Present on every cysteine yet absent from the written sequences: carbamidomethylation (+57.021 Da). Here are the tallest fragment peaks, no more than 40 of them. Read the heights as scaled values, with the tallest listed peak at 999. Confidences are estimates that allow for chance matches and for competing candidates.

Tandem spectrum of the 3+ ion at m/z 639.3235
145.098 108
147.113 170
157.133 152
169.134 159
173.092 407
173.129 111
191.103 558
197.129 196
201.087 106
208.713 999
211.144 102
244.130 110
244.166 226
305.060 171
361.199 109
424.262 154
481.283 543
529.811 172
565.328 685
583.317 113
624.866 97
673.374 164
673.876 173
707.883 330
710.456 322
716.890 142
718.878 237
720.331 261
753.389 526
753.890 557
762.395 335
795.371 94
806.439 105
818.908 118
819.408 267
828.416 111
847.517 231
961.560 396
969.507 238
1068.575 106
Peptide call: VRVELLHNPAFCSMATA
Probability: 99%
Lower-ranked matches: none
Monoisotopic mass: 1914.9444 Da | Precursor mass error: +2.2 ppm | Cleavages seen: 8 of 16 | Protein match: Complement C3 (C3, P01027) | Protein positions: 862-878 | Protein's organism: Mus musculus | Measured neutral mass: 1914.949 Da | Peptide ends: one end was not made by the enzyme
Peak labels: 191.103 y2, 710.456 b6, 847.517 b7, 424.262 b7^2, 961.560 b8, 481.283 b8^2, 529.811 b9^2, 565.328 b10^2, 718.878 b12^2, 762.395 b13^2, 173.092 y2-18, 244.130 y3-18, 753.389 b13-18^2, 818.908 b14-18^2, 819.408 b14-17^2, 753.890 b13-18^2 M+1

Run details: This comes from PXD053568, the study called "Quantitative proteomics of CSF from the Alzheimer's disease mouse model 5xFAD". Sample origin: Mus musculus. Experimental condition: material: cerebrospinal fluid. Proteins were subjected to digestion with trypsin. Note that the data were acquired on Q Exactive HF with HCD fragmentation.